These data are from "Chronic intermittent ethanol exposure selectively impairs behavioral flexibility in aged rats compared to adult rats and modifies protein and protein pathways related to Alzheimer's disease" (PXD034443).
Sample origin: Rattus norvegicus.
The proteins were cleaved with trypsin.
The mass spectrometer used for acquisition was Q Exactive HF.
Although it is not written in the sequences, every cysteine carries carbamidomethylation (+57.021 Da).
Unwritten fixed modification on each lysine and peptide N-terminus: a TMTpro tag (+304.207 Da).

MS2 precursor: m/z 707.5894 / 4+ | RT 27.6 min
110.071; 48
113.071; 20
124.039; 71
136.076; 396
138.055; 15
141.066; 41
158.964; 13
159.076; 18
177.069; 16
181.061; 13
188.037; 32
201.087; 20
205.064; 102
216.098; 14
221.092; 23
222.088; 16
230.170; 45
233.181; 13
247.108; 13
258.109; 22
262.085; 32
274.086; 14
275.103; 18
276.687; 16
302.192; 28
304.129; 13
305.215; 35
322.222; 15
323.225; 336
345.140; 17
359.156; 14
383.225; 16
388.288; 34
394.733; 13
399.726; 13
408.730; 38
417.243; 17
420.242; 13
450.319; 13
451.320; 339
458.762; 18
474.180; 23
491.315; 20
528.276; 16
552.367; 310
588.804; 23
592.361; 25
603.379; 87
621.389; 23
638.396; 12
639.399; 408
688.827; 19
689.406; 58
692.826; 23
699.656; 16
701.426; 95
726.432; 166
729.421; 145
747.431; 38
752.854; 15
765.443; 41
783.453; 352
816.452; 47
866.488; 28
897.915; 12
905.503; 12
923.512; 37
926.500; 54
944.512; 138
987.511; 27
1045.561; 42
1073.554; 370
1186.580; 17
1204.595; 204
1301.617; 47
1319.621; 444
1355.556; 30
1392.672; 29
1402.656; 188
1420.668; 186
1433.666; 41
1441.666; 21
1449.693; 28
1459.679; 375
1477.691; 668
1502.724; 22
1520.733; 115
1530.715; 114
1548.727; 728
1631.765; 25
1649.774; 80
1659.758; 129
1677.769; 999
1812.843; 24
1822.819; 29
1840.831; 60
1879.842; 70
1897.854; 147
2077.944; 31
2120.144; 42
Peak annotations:
y1 451.320
y2 552.367
y2 2+ 276.687
y3 639.399
y4 726.432
y5 783.453
y7 987.511
b2 491.315
b3 592.361
b4 729.421
b5 816.452
b5 2+ 408.730
b6 944.512
b7 1073.554
b8 1204.595
b9 1319.621
b10 1420.668
b11 1477.691
b12 1548.727
b13 1677.769
b14 1840.831
b15 1897.854
y3-H2O 621.389
y5-H2O 765.443
y5-H2O 2+ 383.225
y6-CH4SO 866.488
y7-CH4SO 923.512
b5-H2O 2+ 399.726
b6-H2O 926.500
b7-H2O 2+ 528.276
b8-H2O 1186.580
b9-H2O 1301.617
b10-H2O 1402.656
b11-H2O 1459.679
b12-H2O 1530.715
b13-H2O 1659.758
b14-H2O 1822.819
b15-H2O 1879.842
a4 701.426
a7 1045.561
a10 1392.672
a11 1449.693
a12 1520.733
a13 1649.774
a14 1812.843
internal-TG-H2O 141.066
internal-TG 159.076
internal-GM[+15.9949]-CO 177.069
internal-AE 201.087
internal-GM[+15.9949] 205.064
internal-SQ 216.098
internal-YG 221.092
internal-QE 258.109
internal-GM[+15.9949]G 262.085
internal-SQE 345.140
internal-TGAE 359.156
imm(H) 110.071
imm(Y) 136.076
cleaved tag 305.215
Peptide call: VSTHSQEMDTGAEYGM[+15.9949]GSSTK
Match probability: 0.98
Lower-ranked matches: none
Mods: oxidation on M16; Monoisotopic mass: 2826.3297 Da; Explained intensity: 86%; Bond coverage: 19 of 20; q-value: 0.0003; Protein's organism: Rattus norvegicus